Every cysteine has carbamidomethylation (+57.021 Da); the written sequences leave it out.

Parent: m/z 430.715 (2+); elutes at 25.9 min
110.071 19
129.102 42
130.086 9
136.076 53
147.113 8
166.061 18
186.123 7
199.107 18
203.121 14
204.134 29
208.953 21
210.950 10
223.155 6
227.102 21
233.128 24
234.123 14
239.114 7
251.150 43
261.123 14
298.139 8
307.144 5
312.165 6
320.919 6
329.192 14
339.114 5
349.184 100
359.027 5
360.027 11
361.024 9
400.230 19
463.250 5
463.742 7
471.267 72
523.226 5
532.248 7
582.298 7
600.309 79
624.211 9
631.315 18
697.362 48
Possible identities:
1. YPEAAGPR - near certain, 99%
Modifications: none | Chemical formula: C38H57N11O12 | Calculated mass: 859.4188 Da | Measured neutral mass: 859.415 Da | Order not fixed by the main ion series: G6-R8
Fragment annotation:
  329.192 y3
  400.230 y4
  471.267 y5
  600.309 y6
  697.362 y7
  349.184 y7++
  261.123 b2
  312.165 y3-NH3
  582.298 y6-H2O
  233.128 a2
  199.107 int PE-CO
  227.102 int PE
  298.139 int PEA
  136.076 Y immonium

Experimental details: Sample origin: Homo sapiens. The digestion used trypsin. How were the ions fragmented? By HCD.